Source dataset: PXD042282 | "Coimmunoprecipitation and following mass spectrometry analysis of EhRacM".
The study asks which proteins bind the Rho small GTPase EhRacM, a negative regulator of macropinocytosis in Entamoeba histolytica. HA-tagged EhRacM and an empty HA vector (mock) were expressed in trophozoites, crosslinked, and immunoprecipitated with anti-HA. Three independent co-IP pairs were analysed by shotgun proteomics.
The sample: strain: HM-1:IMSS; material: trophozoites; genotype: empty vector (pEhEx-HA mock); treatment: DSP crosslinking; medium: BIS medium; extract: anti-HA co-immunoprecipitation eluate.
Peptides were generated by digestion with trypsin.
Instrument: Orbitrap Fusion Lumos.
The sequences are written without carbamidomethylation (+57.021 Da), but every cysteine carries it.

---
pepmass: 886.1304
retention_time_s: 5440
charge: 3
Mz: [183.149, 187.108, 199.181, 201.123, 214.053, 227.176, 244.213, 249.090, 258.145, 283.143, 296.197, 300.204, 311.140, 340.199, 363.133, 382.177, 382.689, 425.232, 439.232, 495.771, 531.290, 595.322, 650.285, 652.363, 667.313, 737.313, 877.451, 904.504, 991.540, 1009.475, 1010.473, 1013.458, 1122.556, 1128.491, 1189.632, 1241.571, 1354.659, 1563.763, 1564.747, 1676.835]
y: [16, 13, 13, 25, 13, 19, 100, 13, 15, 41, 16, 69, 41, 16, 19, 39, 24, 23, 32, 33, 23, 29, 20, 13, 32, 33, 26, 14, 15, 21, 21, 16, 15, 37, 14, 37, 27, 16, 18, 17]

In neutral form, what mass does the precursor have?
The neutral mass is 2655.369 Da, from (m/z − 1.00728) × 3.

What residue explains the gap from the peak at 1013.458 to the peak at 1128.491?
The spacing of 115.033 matches aspartate (D), whose residue mass is 115.027.

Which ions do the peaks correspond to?
258.145: y2-H2O
382.689: b7^2
439.232: b8^2
495.771: b9^2
531.290: b10^2
595.322: b11^2
650.285: y5
667.313: b6
737.313: y6
877.451: b8
1013.458: y8
1128.491: y9
1189.632: b11
1241.571: y10
1354.659: y11

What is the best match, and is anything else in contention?
QHVSTNPLLAQLLIDYISCVDEK
Conf.: 0.99

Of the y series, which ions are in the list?
y5, y6, y8, y9, y10 and y11.

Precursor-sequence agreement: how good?
Referenced to the computed m/z of 886.1265, the error is +4.4 ppm.

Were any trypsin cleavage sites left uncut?
None were missed.

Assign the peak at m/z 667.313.
The identity of the m/z 667.313 peak is b6: the first 6 residues (QHVSTN), charge 1+.